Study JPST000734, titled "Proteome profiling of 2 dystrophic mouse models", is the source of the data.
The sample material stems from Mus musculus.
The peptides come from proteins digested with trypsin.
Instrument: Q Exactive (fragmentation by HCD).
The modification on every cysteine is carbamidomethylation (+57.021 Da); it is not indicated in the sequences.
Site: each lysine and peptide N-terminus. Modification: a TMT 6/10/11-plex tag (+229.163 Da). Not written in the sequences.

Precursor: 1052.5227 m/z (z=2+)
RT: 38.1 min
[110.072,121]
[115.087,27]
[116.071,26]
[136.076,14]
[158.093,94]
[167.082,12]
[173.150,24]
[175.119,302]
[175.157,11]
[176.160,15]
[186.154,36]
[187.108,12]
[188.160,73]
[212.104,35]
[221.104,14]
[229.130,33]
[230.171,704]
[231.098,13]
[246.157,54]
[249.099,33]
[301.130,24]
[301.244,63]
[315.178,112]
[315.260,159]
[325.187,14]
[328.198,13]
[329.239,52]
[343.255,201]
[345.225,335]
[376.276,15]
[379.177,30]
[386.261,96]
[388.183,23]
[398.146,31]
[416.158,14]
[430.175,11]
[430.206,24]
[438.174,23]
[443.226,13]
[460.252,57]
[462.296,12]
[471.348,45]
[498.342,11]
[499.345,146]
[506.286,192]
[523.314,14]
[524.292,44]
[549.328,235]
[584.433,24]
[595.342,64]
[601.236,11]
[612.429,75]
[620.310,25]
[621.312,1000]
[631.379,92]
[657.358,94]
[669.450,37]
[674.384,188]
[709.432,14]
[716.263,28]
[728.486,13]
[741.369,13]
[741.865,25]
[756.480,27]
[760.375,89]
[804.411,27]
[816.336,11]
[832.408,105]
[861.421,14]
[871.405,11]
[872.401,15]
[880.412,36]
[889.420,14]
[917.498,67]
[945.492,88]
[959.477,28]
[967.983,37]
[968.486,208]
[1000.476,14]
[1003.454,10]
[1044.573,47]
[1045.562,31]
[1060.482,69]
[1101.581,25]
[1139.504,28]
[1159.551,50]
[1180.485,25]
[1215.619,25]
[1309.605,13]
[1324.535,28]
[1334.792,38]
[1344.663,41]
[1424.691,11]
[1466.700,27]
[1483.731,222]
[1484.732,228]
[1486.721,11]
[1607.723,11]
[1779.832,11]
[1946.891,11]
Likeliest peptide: IM[+31.9898]DPNIVGNEHYDVAR (prob. 90%)
Formula: C87[13C]4H143N24[15N]O30S; Calculated mass: 2103.0258 Da; Precursor error: +2.4 ppm; Cleavages seen: 14 of 15; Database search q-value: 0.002; Source protein: ATP synthase F(1) complex catalytic subunit beta, mitochondrial (Atp5f1b, P56480); Location: 407-422; Measured neutral mass: 2103.031 Da; Residues the ladder does not order: P4-N5
Marked peaks:
- imm(H), 110.072
- imm(Y), 136.076
- y1-NH3, 158.093
- y1, 175.119
- PN internal, 212.104
- y2-NH3, 229.130
- intact tag, 230.171
- y2, 246.157
- HY internal, 301.130
- a1, 315.260
- PNI internal, 325.187
- y3-NH3, 328.198
- b1, 343.255
- y3, 345.225
- HYD internal, 416.158
- EHY internal, 430.175
- GNEH internal, 438.174
- y4-NH3, 443.226
- y4, 460.252
- b2, 506.286
- b3, 621.312
- b11 2+, 741.369
- y6, 760.375
- a5, 804.411
- b5, 832.408
- y7-H2O, 871.405
- b13 2+, 880.412
- y7, 889.420
- a6, 917.498
- b6, 945.492
- y8, 1003.454
- y9, 1060.482
- b8, 1101.581
- y10, 1159.551
- b9, 1215.619
- b10, 1344.663
- y13-NH3, 1466.700
- y13, 1483.731
- y13 isotope, 1484.732